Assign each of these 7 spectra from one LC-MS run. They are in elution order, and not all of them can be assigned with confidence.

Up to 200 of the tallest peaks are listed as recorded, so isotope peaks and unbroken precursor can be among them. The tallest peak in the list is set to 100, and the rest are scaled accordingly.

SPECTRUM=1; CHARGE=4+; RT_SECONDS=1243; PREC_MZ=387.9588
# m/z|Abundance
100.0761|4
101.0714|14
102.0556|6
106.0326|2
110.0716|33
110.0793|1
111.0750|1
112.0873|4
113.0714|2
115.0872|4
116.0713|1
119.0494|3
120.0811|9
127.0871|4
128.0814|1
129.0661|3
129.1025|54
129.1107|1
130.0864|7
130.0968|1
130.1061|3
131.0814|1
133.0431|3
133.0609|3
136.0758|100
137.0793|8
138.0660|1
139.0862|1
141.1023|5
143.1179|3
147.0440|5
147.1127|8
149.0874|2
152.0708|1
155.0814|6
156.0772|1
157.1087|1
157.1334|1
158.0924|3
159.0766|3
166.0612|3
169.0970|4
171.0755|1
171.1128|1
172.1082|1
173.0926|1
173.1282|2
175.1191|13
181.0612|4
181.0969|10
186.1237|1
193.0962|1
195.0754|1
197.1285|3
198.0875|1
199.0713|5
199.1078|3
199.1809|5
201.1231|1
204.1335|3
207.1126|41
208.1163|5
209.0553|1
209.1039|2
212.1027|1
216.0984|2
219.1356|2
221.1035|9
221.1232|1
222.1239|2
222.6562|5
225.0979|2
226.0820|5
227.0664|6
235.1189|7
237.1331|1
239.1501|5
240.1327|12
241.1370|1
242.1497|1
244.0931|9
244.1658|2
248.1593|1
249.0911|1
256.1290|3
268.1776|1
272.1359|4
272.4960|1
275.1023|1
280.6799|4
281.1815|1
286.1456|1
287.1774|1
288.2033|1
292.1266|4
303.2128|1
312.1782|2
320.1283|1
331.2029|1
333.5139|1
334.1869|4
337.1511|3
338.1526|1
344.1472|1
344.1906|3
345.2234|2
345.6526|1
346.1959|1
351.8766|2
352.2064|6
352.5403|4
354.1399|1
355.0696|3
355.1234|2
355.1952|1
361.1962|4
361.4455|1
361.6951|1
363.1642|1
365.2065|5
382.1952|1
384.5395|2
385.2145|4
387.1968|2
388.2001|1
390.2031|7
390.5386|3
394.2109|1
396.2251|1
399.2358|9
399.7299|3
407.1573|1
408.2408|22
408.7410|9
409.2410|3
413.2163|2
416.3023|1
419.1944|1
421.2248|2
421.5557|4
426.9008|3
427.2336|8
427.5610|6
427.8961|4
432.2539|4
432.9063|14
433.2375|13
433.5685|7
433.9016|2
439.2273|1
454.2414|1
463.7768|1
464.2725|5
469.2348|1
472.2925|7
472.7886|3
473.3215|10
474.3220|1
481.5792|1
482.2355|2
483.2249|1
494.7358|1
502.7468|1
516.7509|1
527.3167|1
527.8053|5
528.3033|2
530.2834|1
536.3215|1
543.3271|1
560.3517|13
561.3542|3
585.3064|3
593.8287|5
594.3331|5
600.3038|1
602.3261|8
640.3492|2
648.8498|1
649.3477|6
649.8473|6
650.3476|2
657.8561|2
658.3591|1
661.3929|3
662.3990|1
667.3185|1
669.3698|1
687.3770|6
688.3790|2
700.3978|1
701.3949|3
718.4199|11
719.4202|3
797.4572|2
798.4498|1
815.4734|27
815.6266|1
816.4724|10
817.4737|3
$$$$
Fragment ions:
101.0714 → imm. Q
112.0873 → imm. R-NH3
129.1025 → y1-H2O
130.0864 → y1-NH3
136.0758 → imm. Y
137.0793 → imm. Y isotope
147.1127 → y1
207.1126 → a2
208.1163 → a2 isotope
256.1290 → internal PGT
272.4960 → y8³⁺
280.6799 → y5²⁺
281.1815 → y5²⁺ isotope
303.2128 → y2
331.2029 → y6²⁺
363.1642 → b3
396.2251 → y11³⁺
399.2358 → y8-H2O²⁺
399.7299 → y8-NH3²⁺
407.1573 → internal YQD
408.2408 → y8²⁺
408.7410 → y8²⁺ isotope
409.2410 → y8²⁺ 2nd isotope
416.3023 → y3
463.7768 → y9-NH3²⁺
472.2925 → y9²⁺
473.3215 → y4
474.3220 → y4 isotope
527.3167 → y10-H2O²⁺
527.8053 → y10-NH3²⁺
528.3033 → y10-NH3²⁺ isotope
536.3215 → y10²⁺
543.3271 → y5-NH3
560.3517 → y5
561.3542 → y5 isotope
593.8287 → y11²⁺
594.3331 → y11²⁺ isotope
648.8498 → y12-H2O²⁺
649.3477 → y12-NH3²⁺
649.8473 → y12-NH3²⁺ isotope
650.3476 → y12-NH3²⁺ 2nd isotope
657.8561 → y12²⁺
658.3591 → y12²⁺ isotope
661.3929 → y6
662.3990 → y6 isotope
701.3949 → y7-NH3
718.4199 → y7
719.4202 → y7 isotope
797.4572 → y8-H2O
798.4498 → y8-NH3
815.4734 → y8
816.4724 → y8 isotope
817.4737 → y8 2nd isotope
Rank 1: AYQDQKPGTSGLRK, probability 99%
Mods: none; Theoretical neutral mass: 1547.8056 Da; Matched intensity: 49%; Backbone bonds with an ion: 12 of 13; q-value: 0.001

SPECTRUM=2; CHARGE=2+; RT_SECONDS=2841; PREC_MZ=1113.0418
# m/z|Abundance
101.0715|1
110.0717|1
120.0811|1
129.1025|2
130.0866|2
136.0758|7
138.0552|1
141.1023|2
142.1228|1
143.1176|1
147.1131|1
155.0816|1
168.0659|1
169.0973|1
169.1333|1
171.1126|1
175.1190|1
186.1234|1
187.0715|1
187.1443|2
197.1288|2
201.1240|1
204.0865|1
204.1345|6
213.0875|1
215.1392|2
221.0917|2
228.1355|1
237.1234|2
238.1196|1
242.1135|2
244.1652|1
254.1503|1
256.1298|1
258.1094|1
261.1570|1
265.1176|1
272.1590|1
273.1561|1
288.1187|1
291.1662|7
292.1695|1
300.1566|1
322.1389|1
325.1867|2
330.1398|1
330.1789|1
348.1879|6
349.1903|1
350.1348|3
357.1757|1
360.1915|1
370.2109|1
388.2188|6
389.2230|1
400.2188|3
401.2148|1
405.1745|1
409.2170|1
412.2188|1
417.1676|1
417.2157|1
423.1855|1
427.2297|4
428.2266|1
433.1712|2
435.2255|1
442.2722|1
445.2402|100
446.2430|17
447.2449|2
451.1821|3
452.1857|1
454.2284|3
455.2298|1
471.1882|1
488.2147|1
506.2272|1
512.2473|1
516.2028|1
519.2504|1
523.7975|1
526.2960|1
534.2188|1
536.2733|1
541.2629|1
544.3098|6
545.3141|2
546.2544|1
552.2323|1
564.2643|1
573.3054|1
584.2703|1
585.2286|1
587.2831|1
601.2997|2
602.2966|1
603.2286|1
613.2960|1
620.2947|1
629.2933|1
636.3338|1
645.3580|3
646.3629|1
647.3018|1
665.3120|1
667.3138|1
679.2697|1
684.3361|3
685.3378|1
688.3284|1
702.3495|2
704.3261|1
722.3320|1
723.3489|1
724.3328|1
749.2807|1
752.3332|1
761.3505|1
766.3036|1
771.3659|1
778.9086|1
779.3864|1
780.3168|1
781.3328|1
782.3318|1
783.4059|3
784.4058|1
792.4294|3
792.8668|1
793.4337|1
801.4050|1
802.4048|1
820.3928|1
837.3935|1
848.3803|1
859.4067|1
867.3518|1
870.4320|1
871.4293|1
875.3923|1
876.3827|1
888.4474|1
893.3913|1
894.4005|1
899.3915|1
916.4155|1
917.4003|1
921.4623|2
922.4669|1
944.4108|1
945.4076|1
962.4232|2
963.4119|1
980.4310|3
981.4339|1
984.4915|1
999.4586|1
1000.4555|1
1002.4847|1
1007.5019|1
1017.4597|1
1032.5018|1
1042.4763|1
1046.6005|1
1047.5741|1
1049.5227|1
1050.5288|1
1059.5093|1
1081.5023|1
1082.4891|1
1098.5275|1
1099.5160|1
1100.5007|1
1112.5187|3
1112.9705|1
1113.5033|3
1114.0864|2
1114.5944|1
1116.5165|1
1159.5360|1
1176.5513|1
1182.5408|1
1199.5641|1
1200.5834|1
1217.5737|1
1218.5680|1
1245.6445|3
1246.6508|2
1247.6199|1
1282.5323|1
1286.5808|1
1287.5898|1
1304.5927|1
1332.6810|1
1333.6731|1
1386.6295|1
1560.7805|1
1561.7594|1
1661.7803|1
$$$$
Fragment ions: no ion series assigned
Rank 1: no peptide assigned

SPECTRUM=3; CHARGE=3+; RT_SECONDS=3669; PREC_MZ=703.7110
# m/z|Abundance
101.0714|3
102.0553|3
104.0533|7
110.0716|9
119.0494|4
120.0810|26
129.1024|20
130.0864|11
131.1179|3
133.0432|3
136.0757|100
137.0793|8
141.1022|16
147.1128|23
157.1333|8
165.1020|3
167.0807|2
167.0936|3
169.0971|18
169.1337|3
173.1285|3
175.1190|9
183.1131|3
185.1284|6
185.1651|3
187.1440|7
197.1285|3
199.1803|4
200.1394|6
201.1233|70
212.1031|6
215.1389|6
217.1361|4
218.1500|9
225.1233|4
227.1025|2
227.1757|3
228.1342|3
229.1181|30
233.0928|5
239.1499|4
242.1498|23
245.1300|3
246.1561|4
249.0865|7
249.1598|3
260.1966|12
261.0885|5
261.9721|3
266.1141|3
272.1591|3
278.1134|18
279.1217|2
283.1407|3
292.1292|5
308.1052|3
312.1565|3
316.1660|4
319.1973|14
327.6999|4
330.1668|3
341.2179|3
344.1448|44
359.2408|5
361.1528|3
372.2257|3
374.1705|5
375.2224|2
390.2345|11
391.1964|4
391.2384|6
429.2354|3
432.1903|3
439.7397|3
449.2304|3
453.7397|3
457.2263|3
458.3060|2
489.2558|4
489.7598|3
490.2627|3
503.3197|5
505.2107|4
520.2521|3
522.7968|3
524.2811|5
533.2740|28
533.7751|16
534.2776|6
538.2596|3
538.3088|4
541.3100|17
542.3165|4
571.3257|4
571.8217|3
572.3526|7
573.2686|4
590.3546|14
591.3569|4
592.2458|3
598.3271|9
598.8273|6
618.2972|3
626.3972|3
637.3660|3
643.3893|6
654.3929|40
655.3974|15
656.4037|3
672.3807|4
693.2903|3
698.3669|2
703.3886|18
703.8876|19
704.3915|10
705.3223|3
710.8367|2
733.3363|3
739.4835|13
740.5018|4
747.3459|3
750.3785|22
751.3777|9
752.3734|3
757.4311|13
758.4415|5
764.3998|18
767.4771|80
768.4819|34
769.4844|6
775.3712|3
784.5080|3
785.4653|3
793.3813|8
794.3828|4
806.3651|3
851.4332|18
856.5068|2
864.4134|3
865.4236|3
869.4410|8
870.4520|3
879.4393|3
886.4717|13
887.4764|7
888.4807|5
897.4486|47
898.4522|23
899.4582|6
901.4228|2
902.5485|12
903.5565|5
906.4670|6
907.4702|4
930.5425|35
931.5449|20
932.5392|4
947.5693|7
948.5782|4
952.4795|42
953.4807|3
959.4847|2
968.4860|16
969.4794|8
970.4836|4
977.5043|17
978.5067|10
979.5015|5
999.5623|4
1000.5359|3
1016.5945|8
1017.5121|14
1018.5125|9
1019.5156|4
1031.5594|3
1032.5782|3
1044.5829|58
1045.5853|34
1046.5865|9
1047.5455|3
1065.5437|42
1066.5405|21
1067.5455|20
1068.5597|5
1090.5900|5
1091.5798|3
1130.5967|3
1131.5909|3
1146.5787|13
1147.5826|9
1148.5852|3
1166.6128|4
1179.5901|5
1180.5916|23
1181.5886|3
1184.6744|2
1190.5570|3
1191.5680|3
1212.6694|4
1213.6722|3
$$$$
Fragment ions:
120.0810 → b2-NH3²⁺
129.1024 → y1-H2O
130.0864 → y1-NH3
133.0432 → imm. C(cam)
136.0757 → imm. Y
137.0793 → imm. Y isotope
141.1022 → internal PA-CO
147.1128 → y1
157.1333 → internal LA-CO
169.0971 → internal PA
185.1284 → internal LA
199.1803 → internal LL-CO
200.1394 → y2-H2O
201.1233 → y2-NH3
212.1031 → internal NP
218.1500 → y2
227.1757 → internal LL
239.1499 → b2-NH3
272.1591 → internal SLA
278.1134 → internal YN
283.1407 → internal NPA
308.1052 → internal FC[+57.0215]
316.1660 → internal PAF
319.1973 → y3
327.6999 → b5²⁺
361.1528 → internal C[+57.0215]SL
372.2257 → y4-H2O
390.2345 → y4
391.1964 → internal LYN
391.2384 → y4 isotope
432.1903 → internal C[+57.0215]SLA
449.2304 → y8²⁺
503.3197 → y5
522.7968 → b8²⁺
524.2811 → b4-NH3
533.2740 → y10²⁺
533.7751 → y10²⁺ isotope
534.2776 → y10²⁺ 2nd isotope
541.3100 → b4
542.3165 → b4 isotope
571.3257 → b9²⁺
590.3546 → y6
591.3569 → y6 isotope
598.3271 → b10-NH3²⁺
598.8273 → b10-NH3²⁺ isotope
626.3972 → a5
637.3660 → b5-NH3
654.3929 → b5
655.3974 → b5 isotope
656.4037 → b5 2nd isotope
739.4835 → a6
750.3785 → y7
751.3777 → y7 isotope
767.4771 → b6
768.4819 → b6 isotope
769.4844 → b6 2nd isotope
879.4393 → y8-H2O
897.4486 → y8
898.4522 → y8 isotope
899.4582 → y8 2nd isotope
902.5485 → a7
903.5565 → a7 isotope
930.5425 → b7
931.5449 → b7 isotope
968.4860 → y9
1016.5945 → a8
1044.5829 → b8
1045.5853 → b8 isotope
1046.5865 → b8 2nd isotope
1065.5437 → y10
1066.5405 → y10 isotope
1067.5455 → y10 2nd isotope
1179.5901 → y11
1184.6744 → a10
1212.6694 → b10
1213.6722 → b10 isotope
Rank 1: VRVE[+57.0215]LLYNPAFC[+57.0215]SLATAK, probability 40% / [+57.0215]-VRVELLYNPAFC[+57.0215]SLATAK, probability 25%

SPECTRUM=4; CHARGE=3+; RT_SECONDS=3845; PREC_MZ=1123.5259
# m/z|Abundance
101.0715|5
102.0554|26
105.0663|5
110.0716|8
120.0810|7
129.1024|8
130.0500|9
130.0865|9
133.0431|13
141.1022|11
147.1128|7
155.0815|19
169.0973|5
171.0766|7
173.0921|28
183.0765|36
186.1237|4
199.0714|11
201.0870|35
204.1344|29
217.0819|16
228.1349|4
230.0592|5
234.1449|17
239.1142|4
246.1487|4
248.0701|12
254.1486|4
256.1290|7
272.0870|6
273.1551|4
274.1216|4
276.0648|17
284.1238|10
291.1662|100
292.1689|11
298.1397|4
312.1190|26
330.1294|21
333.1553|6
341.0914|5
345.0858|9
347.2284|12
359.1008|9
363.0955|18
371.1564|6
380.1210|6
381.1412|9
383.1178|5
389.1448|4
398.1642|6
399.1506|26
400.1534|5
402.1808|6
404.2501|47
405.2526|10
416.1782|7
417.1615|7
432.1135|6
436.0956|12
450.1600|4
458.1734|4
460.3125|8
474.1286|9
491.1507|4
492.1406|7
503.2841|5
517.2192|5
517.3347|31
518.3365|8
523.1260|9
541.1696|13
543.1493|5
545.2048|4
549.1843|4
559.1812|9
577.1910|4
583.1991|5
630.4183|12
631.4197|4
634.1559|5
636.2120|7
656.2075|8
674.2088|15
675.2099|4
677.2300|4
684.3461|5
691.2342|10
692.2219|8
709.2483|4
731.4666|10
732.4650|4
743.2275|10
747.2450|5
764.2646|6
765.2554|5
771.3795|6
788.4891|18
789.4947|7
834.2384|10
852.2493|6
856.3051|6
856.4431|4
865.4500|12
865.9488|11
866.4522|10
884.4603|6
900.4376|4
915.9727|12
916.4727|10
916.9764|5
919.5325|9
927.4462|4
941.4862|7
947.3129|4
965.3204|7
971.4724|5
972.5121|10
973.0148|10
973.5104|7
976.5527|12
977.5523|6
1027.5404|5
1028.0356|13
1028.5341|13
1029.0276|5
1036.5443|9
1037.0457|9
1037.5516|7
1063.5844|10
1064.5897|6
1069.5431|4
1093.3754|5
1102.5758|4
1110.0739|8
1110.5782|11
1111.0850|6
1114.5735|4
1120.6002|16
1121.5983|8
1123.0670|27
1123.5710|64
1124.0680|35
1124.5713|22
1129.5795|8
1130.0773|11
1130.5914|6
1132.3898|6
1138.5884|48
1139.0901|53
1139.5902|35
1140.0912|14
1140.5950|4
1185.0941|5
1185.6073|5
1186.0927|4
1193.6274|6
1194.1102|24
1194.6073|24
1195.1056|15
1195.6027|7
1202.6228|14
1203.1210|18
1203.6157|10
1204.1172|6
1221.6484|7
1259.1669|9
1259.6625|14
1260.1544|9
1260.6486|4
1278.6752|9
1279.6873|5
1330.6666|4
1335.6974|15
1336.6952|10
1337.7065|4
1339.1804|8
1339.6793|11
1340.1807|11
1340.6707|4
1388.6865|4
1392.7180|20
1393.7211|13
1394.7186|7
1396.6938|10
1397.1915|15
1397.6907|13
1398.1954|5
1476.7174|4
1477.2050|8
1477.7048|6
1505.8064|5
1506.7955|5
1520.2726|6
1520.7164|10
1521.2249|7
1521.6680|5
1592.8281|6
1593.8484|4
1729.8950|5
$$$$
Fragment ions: no ion series assigned
Rank 1: unidentified

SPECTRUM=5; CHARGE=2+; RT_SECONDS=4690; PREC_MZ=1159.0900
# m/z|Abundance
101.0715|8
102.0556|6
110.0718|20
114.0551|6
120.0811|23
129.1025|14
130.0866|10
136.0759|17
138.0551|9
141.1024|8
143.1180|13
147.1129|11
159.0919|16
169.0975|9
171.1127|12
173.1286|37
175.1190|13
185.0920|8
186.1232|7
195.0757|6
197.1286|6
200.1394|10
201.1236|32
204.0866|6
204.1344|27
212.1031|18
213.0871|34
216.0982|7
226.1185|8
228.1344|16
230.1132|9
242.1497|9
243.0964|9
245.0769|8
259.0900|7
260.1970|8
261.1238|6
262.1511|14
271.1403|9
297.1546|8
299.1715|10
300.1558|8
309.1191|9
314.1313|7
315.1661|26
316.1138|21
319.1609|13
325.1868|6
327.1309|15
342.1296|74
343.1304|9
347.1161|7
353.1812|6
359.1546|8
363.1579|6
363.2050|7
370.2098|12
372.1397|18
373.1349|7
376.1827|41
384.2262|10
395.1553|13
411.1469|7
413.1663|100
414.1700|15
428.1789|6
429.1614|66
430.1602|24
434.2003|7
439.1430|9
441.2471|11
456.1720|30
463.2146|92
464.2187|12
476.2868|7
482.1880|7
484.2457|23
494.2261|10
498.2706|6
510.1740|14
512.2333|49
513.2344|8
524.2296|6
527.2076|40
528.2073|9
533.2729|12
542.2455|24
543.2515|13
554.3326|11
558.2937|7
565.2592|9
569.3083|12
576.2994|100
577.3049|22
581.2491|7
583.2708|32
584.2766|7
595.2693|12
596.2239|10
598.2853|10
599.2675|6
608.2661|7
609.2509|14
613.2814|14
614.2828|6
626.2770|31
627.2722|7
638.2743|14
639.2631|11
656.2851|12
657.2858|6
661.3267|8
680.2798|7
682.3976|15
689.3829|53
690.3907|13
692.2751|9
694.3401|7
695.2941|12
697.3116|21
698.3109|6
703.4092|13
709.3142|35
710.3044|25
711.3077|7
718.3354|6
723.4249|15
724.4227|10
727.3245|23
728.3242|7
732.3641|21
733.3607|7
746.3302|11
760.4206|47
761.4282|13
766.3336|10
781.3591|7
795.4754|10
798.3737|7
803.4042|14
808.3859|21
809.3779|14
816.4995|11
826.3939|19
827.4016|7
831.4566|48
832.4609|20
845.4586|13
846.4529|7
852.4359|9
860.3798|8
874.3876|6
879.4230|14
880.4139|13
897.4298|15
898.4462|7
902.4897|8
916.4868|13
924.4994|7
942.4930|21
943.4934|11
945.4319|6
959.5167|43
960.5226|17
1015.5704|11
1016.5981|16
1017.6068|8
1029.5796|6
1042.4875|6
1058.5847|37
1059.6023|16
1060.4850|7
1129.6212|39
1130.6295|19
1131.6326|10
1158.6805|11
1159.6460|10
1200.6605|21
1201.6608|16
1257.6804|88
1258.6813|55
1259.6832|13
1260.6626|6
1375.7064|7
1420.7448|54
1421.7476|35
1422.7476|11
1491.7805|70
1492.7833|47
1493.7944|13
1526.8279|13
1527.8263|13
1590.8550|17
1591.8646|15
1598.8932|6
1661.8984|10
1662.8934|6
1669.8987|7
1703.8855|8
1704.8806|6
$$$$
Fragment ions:
101.0715 → imm. Q
102.0556 → imm. E
129.1025 → y1-H2O
130.0866 → y1-NH3
136.0759 → imm. Y
143.1180 → internal AV-CO
147.1129 → y1
171.1127 → internal AV
173.1286 → a2
185.0920 → internal PD-CO
200.1394 → internal IN-CO
201.1236 → b2
212.1031 → internal NP
213.0871 → internal PD
228.1344 → internal IN
242.1497 → internal AVA
245.0769 → internal DE
271.1403 → internal QAA
297.1546 → b3-H2O
299.1715 → internal AVQ
300.1558 → internal EAV
315.1661 → b3
316.1138 → internal DEA
319.1609 → y2
325.1868 → internal INP
327.1309 → internal NPD
342.1296 → internal PDE
343.1304 → internal PDE isotope
359.1546 → y3-NH3
370.2098 → internal AAVQ
376.1827 → y3
384.2262 → internal QAAI
413.1663 → internal PDEA
414.1700 → internal PDEA isotope
456.1720 → internal NPDE
463.2146 → y4
464.2187 → y4 isotope
512.2333 → internal PDEAV
513.2344 → internal PDEAV isotope
558.2937 → y5-H2O
576.2994 → y5
577.3049 → y5 isotope
583.2708 → internal PDEAVA
584.2766 → internal PDEAVA isotope
638.2743 → b6-H2O
639.2631 → b6-NH3
656.2851 → b6
657.2858 → b6 isotope
689.3829 → y6
690.3907 → y6 isotope
709.3142 → b7-H2O
710.3044 → b7-NH3
711.3077 → b7-NH3 isotope
727.3245 → b7
728.3242 → b7 isotope
760.4206 → y7
761.4282 → y7 isotope
808.3859 → b8-H2O
826.3939 → b8
827.4016 → b8 isotope
831.4566 → y8
832.4609 → y8 isotope
879.4230 → b9-H2O
897.4298 → b9
942.4930 → y9-NH3
943.4934 → y9-NH3 isotope
959.5167 → y9
960.5226 → y9 isotope
1042.4875 → b10-H2O
1058.5847 → y10
1060.4850 → b10
1129.6212 → y11
1130.6295 → y11 isotope
1131.6326 → y11 2nd isotope
1200.6605 → y12
1201.6608 → y12 isotope
1257.6804 → y13
1258.6813 → y13 isotope
1259.6832 → y13 2nd isotope
1420.7448 → y14
1421.7476 → y14 isotope
1422.7476 → y14 2nd isotope
1491.7805 → y15
1492.7833 → y15 isotope
1493.7944 → y15 2nd isotope
1590.8550 → y16
1591.8646 → y16 isotope
1661.8984 → y17
1662.8934 → y17 isotope
Rank 1: SINPDEAVAYGAAVQAAILSGD[+57.0215]K, probability 70%

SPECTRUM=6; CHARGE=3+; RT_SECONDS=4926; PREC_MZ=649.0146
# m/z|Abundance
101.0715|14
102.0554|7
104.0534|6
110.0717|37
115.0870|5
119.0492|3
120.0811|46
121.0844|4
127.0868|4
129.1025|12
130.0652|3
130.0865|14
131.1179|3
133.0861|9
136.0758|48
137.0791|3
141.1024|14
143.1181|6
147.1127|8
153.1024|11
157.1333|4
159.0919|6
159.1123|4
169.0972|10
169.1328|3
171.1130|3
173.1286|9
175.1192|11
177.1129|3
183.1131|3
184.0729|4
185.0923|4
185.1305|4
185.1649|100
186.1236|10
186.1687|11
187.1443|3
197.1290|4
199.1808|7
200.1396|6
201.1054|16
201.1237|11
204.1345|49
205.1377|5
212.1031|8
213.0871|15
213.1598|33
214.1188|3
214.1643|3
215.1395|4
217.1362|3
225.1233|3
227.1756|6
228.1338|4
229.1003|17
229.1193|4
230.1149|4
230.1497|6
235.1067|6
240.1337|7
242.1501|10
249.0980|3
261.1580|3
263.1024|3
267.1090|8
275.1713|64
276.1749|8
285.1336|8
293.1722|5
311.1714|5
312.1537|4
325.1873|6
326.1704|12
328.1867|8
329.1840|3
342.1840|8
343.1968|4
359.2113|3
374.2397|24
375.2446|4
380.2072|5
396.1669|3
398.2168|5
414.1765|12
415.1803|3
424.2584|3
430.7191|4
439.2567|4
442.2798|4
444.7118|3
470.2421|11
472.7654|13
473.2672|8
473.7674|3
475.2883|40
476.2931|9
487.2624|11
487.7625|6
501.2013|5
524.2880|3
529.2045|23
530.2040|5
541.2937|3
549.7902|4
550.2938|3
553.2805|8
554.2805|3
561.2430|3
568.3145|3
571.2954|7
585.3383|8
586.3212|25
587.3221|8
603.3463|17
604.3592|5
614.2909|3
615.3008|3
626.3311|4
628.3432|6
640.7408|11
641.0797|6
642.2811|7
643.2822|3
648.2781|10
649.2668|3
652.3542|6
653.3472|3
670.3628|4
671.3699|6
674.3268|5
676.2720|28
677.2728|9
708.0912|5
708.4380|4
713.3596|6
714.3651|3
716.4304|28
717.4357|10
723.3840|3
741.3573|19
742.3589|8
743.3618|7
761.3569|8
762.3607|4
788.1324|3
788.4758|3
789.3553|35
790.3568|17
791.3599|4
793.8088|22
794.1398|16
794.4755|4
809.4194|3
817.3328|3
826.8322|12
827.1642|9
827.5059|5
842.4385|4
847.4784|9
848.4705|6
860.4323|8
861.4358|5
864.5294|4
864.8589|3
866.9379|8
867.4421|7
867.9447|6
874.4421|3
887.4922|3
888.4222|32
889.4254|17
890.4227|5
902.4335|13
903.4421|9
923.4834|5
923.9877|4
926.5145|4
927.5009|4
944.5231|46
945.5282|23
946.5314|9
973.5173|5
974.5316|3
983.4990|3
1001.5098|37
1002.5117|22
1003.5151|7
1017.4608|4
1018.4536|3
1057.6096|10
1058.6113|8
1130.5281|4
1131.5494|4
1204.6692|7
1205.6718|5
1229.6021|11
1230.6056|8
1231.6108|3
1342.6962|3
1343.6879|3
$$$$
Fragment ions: no ion series assigned
Rank 1: unidentified

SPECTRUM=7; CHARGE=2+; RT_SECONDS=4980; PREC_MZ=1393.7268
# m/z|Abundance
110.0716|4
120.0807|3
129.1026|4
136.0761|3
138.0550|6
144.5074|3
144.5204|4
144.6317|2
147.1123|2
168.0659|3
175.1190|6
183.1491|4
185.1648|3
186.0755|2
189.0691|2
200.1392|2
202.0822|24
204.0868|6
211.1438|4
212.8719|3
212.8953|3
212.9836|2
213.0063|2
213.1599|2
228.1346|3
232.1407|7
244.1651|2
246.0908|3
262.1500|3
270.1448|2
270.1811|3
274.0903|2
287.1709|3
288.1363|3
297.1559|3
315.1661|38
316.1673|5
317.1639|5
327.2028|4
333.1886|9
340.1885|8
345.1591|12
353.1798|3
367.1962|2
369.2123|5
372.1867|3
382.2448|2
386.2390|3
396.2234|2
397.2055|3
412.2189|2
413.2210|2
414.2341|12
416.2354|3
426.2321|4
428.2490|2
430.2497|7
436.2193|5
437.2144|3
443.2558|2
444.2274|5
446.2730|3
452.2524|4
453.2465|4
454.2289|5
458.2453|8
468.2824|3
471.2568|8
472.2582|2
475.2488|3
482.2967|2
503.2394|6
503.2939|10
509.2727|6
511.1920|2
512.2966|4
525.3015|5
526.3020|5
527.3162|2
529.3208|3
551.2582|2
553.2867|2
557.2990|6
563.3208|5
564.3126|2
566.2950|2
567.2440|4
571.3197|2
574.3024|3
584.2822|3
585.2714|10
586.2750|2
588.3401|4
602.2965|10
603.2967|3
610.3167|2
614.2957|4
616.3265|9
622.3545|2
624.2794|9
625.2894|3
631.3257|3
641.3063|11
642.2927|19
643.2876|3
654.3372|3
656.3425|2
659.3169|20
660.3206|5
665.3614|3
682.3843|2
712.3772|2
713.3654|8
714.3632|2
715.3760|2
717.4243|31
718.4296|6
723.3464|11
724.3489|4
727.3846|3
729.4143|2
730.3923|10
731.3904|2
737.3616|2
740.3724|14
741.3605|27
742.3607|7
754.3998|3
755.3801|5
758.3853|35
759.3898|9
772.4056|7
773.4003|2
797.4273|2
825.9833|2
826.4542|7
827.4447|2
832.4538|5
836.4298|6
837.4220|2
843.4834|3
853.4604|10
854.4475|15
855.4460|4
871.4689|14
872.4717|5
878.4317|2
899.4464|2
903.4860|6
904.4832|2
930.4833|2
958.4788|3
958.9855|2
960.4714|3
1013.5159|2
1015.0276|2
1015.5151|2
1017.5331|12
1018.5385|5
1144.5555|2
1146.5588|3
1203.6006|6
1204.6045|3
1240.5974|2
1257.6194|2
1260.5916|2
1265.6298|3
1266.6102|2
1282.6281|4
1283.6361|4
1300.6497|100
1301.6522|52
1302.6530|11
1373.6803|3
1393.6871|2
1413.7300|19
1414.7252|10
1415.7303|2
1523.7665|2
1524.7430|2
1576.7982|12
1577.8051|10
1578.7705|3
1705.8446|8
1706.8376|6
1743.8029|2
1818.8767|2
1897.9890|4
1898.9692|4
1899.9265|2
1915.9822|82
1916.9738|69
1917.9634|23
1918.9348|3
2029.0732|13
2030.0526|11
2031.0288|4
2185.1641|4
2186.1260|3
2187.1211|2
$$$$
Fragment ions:
120.0807 → imm. F
136.0761 → imm. Y
175.1190 → y1
270.1811 → b3
327.2028 → b4
1282.6281 → b13-H2O
1283.6361 → b13-H2O isotope
1897.9890 → y15-H2O
1898.9692 → y15-NH3
1915.9822 → y15
1916.9738 → y15 isotope
1917.9634 → y15 2nd isotope
Rank 1: AVVGEEALTSDDLLYLEFLQKFER with an M+1 precursor, probability 50% / TASGRIQYLNHITRTTQWERPTR with an M+1 precursor, probability 15%

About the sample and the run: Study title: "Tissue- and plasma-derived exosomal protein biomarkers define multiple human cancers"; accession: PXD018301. Species in the dataset: Homo sapiens and Mus musculus. The study profiles the proteome of exosomes and exomeres from cancer cell lines, tissue explants, plasma and other bodily fluids to find pan-exosome markers and cancer-specific exosomal protein biomarkers. Conditions of this sample: strain: 4T1 (breast cancer cell line); material: exosomes from cell culture supernatant; extract: sequential ultracentrifugation, tryptic digest. The proteins had been digested by trypsin. Method used for fragmentation: HCD.